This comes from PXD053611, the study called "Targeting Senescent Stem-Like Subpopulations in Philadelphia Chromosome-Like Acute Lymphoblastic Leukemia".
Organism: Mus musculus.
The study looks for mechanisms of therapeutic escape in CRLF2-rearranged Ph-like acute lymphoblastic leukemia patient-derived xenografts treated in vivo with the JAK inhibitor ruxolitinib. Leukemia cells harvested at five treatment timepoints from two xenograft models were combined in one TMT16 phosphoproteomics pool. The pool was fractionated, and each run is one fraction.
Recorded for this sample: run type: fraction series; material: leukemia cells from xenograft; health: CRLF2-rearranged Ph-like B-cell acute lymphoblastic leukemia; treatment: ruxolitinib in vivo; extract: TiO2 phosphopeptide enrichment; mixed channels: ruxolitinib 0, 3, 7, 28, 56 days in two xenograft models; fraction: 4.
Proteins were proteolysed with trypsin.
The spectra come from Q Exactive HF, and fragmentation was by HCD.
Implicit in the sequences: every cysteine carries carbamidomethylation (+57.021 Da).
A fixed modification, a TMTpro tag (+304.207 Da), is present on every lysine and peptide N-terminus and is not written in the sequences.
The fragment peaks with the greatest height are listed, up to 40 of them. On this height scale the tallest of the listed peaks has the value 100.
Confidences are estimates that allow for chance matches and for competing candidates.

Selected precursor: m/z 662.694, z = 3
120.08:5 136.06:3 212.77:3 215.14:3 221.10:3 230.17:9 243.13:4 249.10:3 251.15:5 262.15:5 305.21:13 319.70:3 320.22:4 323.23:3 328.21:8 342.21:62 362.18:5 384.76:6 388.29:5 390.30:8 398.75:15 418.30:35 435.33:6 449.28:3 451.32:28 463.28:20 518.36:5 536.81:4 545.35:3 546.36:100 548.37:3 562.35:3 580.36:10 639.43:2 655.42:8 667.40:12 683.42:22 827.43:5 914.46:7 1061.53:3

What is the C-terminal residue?
Residue: lysine (K).

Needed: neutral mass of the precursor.
Neutral mass: 1985.060 Da; formula: (m/z − 1.00728) × 3.

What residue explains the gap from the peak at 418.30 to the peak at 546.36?
Spacing 128.06 -> glutamine (Q), residue mass 128.06.

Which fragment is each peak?
546.36 is b2, 342.21 is b3++, 418.30 is b1, 451.32 is y1, 683.42 is b3, 463.28 is b5++, 398.75 is b4++, 305.21 is tag ion, 667.40 is y3, 580.36 is y2, 655.42 is a3, 390.30 is a1, 914.46 is y5, 518.36 is a2, 827.43 is y4, 120.08 is F immonium, 251.15 is int(HL), 536.81 is b6++, 243.13 is int(LE), 562.35 is y2-H2O, 1061.53 is y6, 215.14 is int(LE-CO)

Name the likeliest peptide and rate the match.
#1 IQHLEFSCSEK (high)

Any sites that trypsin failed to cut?
The peptide contains none.